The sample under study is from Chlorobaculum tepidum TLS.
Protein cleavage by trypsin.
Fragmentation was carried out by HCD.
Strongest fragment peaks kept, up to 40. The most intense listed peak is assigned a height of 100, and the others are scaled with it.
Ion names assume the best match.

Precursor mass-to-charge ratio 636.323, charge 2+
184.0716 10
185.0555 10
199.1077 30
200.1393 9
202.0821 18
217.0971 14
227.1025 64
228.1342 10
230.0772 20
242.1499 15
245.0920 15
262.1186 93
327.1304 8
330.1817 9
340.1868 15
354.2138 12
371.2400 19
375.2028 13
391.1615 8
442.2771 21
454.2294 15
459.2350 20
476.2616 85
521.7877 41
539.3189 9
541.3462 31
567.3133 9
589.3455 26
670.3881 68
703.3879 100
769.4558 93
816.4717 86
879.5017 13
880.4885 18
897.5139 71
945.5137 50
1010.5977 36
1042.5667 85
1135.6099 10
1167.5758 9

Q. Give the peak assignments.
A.
476.2616 y4
589.3455 y5
703.3879 y6
816.4717 y7
945.5137 y8
1042.5667 y9
521.7877 y9^2
230.0772 b2
327.1304 b3
459.2350 y4-NH3
202.0821 a2
199.1077 int(PE-CO)
200.1393 int(IN-CO)
227.1025 int(PE)
228.1342 int(IN)
340.1868 int(PEI)
454.2294 int(PEIN)
567.3133 int(PEINL)

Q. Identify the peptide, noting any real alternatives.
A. NDPEINLPGFR - near certain, 99%
Apparently also in the isolation window: FNIQVEVAPVR/2 at m/z 636.36, with b2 262.1186, y3 371.2400, b3 375.2028, y4 442.2771, y5 541.3462, y6 670.3881, y7 769.4558, y8 897.5139, y9 1010.5977